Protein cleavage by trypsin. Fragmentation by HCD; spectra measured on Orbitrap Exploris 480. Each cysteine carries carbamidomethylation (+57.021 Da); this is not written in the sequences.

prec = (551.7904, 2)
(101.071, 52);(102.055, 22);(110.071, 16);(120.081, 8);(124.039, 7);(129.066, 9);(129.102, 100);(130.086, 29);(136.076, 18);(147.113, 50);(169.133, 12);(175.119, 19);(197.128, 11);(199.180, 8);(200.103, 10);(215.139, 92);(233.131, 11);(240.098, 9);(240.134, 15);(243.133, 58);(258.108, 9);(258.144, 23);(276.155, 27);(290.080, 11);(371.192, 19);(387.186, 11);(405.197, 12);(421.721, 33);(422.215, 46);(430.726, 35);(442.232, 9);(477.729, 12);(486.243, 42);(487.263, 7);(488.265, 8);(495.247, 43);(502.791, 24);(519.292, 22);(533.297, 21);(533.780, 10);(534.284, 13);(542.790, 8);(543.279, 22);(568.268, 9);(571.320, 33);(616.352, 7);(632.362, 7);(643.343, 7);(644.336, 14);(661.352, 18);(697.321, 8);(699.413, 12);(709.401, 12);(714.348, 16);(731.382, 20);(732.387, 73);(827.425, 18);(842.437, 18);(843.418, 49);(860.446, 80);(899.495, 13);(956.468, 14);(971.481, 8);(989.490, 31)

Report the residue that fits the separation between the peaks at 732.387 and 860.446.
Between the peaks lies a gap of 128.059, matching glutamine (Q), for which the residue mass is 128.059.

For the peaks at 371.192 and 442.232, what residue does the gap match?
Delta = 71.040; match: alanine (A) (residue mass 71.037).

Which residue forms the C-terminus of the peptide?
Residue: lysine (K).

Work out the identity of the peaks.
* 147.113 = y1
* 276.155 = y2
* 405.197 = y3
* 533.297 = y4
* 661.352 = y5
* 732.387 = y6
* 860.446 = y7
* 430.726 = y7(2+)
* 989.490 = y8
* 495.247 = y8(2+)
* 243.133 = b2
* 371.192 = b3
* 442.232 = b4
* 827.425 = b7
* 956.468 = b8
* 129.102 = y1-H2O
* 130.086 = y1-NH3
* 258.144 = y2-H2O
* 387.186 = y3-H2O
* 643.343 = y5-H2O
* 842.437 = y7-H2O
* 843.418 = y7-NH3
* 421.721 = y7-H2O(2+)
* 422.215 = y7-NH3(2+)
* 971.481 = y8-H2O
* 486.243 = y8-H2O(2+)
* 215.139 = a2
* 542.790 = p-H2O(2+)
* 543.279 = p-NH3(2+)
* 200.103 = int. QA
* 240.098 = int. EQ-H2O
* 258.108 = int. EQ
* 101.071 = imm. Q
* 102.055 = imm. E

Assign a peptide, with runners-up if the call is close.
LEQAQKEEK (confidence 0.99)